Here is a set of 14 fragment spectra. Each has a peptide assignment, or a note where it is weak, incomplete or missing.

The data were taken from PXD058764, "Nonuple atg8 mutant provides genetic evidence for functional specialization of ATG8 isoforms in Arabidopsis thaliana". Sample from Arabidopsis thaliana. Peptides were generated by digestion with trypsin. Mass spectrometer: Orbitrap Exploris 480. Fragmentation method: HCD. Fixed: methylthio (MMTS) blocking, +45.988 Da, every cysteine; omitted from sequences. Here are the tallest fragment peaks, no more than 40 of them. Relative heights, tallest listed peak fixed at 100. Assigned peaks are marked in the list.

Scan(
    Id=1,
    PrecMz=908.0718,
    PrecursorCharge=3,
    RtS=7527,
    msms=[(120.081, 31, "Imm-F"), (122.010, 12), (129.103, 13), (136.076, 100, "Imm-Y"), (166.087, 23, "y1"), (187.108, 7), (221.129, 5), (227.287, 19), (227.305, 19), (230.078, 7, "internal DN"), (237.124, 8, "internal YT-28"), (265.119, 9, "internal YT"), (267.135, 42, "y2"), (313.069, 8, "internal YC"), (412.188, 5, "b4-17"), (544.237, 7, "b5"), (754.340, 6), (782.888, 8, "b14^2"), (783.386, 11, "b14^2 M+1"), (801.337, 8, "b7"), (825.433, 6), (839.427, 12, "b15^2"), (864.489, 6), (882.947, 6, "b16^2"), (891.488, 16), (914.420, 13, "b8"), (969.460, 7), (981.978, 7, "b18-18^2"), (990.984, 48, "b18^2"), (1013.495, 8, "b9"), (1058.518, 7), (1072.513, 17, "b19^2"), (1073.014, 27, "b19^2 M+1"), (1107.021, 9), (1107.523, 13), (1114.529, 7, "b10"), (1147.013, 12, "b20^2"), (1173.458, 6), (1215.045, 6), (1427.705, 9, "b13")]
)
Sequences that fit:
  KADNDEQIVTLAEHLSTDYCYTF (very high)
Chemical formula: C118H176N28O42S2 | Precursor error: -0.1 ppm | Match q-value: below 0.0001

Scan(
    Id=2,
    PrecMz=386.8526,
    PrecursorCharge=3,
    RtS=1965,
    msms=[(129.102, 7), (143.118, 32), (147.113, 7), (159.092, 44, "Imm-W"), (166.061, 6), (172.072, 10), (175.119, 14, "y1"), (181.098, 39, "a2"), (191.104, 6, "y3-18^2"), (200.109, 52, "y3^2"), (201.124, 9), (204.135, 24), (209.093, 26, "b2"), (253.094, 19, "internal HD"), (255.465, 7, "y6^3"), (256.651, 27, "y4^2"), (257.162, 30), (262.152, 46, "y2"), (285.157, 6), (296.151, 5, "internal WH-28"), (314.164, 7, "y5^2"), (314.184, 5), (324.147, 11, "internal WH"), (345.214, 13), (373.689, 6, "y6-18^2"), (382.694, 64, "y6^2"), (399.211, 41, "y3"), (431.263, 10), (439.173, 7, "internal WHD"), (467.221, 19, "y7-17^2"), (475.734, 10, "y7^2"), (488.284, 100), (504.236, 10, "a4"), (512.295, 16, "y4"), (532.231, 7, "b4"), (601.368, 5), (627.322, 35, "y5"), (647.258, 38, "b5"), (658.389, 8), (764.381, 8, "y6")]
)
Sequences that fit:
  (pyro)-EPWHDIHSR (moderate)

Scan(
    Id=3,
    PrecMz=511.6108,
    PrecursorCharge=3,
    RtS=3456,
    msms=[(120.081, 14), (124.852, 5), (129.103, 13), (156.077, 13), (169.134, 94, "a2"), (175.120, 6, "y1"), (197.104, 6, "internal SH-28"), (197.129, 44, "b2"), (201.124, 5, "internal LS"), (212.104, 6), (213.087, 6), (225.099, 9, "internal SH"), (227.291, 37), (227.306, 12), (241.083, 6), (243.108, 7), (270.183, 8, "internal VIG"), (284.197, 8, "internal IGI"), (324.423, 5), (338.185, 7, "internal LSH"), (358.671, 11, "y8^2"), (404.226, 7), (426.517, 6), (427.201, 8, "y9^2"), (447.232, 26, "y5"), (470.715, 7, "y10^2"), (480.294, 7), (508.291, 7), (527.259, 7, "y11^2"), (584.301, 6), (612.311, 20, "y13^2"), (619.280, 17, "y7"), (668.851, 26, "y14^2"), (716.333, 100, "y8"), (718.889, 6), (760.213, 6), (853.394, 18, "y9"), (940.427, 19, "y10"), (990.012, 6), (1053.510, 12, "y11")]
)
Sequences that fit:
  PVIGILSHPGDGASGR (very high)
Chemical formula: C66H109N21O21 | Precursor error: -0.1 ppm | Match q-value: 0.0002

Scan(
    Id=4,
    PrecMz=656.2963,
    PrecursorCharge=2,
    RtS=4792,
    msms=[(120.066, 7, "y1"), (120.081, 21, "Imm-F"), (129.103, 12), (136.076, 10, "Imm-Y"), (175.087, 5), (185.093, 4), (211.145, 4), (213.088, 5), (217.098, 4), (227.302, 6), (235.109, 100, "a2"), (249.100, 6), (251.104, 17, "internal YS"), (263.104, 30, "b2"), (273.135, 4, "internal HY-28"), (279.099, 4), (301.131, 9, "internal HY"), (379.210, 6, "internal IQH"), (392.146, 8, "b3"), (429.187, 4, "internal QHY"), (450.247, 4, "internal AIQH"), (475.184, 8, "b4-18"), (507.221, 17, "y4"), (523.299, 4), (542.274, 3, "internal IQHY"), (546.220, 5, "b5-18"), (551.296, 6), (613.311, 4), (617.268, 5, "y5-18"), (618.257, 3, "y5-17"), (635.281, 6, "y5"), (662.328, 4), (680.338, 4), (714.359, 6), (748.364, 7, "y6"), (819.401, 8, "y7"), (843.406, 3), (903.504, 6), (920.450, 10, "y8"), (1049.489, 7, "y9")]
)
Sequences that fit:
  DFETAIQHYST (very high)
Chemical formula: C58H82N14O21 | Precursor error: +0.1 ppm | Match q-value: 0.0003

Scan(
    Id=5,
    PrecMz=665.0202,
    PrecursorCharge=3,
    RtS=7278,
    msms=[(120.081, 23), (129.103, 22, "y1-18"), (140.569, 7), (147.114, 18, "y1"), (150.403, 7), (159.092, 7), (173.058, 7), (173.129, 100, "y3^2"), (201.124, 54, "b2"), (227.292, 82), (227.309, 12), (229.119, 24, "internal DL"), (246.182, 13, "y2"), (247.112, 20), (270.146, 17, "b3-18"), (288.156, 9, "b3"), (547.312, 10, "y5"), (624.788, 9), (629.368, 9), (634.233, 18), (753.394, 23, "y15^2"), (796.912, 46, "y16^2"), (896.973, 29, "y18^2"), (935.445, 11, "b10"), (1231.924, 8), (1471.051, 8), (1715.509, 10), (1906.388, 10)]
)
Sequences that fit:
  SLSISPAADAVDLALDSVVK plus a sodium ion in place of a proton (+21.982 Da), site not determined (low)

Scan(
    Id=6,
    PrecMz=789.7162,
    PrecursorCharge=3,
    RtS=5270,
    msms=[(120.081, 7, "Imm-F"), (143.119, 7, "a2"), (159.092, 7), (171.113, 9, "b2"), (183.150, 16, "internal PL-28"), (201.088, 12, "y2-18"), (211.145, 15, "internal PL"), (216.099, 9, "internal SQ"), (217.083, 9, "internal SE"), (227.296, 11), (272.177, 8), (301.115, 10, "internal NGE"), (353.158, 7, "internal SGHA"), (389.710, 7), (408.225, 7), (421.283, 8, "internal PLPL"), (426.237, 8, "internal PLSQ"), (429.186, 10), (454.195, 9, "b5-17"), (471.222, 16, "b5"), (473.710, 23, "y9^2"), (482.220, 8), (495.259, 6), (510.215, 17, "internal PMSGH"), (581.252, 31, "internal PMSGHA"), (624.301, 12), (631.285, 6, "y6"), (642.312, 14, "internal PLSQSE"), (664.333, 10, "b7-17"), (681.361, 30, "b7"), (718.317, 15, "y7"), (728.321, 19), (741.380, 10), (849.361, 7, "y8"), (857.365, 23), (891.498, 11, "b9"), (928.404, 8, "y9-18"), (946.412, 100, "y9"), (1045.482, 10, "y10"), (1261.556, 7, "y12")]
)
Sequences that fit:
  VANGEPLPLSQSEVPMSGHAFEA (high)
Chemical formula: C103H159N27O35S | Precursor error: +2.3 ppm | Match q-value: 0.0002

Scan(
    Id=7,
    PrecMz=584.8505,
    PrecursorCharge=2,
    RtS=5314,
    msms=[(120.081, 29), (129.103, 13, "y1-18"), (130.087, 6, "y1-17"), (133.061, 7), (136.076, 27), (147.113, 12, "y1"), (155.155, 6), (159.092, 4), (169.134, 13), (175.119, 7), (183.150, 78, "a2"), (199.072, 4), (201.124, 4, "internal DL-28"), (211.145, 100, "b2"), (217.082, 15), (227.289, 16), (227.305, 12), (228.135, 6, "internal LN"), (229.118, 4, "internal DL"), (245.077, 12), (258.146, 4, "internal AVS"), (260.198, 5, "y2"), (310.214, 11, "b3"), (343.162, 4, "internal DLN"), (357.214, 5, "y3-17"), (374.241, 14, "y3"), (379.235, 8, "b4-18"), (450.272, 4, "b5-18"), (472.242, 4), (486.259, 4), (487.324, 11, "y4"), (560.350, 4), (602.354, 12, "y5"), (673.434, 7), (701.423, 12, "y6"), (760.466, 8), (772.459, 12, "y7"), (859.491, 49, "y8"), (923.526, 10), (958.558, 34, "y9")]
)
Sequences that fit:
  (+26)-LAVSAVDLNLK (high)
Precursor error: +0.1 ppm | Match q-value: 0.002

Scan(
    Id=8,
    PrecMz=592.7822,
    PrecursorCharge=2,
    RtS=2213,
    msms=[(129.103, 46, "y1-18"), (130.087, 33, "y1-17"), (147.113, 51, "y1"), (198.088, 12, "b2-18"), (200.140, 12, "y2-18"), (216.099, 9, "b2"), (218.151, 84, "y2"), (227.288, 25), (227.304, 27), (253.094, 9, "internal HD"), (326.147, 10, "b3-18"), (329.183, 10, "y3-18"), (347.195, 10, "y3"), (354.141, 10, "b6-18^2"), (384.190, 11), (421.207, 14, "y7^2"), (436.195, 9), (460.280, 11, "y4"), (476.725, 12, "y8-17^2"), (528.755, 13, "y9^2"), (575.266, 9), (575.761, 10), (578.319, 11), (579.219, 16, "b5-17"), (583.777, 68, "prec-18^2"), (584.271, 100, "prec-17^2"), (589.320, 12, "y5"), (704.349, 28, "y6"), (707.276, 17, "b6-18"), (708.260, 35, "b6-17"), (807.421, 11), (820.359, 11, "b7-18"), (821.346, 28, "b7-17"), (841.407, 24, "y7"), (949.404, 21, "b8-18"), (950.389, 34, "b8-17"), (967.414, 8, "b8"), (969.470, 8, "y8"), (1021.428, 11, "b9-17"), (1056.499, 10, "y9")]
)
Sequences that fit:
  QSQHDELEAK (very high)
Chemical formula: C48H77N15O20 | Precursor error: +2.5 ppm | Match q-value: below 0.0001

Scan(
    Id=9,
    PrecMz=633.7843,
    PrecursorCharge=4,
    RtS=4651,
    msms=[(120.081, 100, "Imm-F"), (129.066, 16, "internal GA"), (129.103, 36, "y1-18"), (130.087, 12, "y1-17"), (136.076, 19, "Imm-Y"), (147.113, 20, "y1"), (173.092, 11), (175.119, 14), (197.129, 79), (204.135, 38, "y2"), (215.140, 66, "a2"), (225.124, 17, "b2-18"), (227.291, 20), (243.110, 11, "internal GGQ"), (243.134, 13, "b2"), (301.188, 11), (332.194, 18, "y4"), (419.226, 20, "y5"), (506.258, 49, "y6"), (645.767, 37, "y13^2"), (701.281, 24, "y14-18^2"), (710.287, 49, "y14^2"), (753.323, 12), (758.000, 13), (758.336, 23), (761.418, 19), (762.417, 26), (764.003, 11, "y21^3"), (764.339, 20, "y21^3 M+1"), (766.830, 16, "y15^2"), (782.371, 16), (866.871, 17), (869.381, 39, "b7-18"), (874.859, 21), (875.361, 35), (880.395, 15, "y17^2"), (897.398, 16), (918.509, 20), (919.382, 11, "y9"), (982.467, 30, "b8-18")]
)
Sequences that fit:
  EIETYHNLLEGGQEDFESSGAGK and a sodium ion in place of a proton (+21.982 Da), position not fixed by the fragments (high)
Species: Homo sapiens

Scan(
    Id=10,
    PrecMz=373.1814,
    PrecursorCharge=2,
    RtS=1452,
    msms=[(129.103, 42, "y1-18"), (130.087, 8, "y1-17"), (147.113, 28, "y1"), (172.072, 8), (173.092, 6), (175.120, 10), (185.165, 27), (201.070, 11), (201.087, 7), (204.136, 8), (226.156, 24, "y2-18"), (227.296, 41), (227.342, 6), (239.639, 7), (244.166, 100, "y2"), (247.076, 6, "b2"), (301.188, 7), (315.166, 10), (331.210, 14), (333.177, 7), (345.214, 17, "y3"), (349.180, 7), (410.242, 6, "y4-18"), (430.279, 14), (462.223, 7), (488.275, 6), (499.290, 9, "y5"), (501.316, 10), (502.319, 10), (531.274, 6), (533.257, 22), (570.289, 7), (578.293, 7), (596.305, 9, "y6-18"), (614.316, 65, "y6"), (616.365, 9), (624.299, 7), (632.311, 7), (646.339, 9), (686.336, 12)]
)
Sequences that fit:
  MDAT(-h2o)TPK (high)
Chemical formula: C31H52N8O11S | Precursor error: +0.8 ppm | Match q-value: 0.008

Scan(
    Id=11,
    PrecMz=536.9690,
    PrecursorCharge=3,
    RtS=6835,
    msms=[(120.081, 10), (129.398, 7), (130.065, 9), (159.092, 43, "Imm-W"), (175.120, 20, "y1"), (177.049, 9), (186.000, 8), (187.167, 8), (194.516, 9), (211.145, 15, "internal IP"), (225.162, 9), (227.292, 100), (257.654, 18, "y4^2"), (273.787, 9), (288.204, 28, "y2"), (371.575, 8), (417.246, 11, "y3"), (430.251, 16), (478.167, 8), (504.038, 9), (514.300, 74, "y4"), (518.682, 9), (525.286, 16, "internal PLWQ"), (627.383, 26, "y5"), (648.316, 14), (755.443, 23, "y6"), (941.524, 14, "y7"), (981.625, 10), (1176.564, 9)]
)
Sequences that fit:
  VGMGIPLWQIPEIR (low)
  VGMGIPLWQIPELR (low)

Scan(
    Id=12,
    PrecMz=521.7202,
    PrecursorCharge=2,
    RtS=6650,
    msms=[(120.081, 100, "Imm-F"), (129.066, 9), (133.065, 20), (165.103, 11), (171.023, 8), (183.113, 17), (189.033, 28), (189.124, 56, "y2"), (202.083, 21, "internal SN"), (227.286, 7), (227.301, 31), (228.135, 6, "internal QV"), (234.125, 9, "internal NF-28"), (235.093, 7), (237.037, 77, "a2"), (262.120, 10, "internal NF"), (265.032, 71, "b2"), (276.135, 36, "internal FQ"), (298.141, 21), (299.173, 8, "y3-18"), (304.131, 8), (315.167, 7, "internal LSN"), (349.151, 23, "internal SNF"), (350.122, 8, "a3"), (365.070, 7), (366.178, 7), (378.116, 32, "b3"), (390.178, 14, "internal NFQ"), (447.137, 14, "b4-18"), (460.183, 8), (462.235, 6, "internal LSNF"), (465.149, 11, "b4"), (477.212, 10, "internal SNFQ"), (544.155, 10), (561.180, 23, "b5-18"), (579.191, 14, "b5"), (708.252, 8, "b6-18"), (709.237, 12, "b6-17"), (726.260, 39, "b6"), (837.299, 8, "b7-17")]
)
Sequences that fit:
  DCLSNFQVA (very high)
Chemical formula: C43H67N11O15S2 | Precursor error: -0.1 ppm | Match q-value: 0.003

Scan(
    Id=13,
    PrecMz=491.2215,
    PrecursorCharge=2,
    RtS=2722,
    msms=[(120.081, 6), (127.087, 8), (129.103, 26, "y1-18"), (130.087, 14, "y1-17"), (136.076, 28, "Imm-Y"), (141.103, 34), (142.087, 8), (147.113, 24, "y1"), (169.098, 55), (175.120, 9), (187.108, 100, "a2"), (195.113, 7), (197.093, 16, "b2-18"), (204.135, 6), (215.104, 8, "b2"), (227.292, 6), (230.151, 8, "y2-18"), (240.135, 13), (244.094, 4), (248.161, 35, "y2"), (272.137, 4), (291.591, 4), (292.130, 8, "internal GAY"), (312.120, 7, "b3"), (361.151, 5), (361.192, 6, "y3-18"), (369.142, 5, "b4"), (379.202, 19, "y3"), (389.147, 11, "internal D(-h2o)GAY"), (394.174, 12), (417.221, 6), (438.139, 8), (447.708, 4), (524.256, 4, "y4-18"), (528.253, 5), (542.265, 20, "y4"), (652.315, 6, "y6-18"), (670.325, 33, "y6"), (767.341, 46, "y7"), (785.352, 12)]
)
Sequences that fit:
  DVD(-h2o)GAYMTK (low)
  D(-h2o)VDGAYMTK (very low)
Species: Homo sapiens

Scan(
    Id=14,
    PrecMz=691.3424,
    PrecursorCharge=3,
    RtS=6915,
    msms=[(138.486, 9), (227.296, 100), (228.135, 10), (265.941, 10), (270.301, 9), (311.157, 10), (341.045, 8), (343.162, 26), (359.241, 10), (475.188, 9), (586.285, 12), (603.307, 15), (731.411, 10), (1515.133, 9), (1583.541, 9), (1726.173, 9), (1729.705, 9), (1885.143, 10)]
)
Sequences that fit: no confident match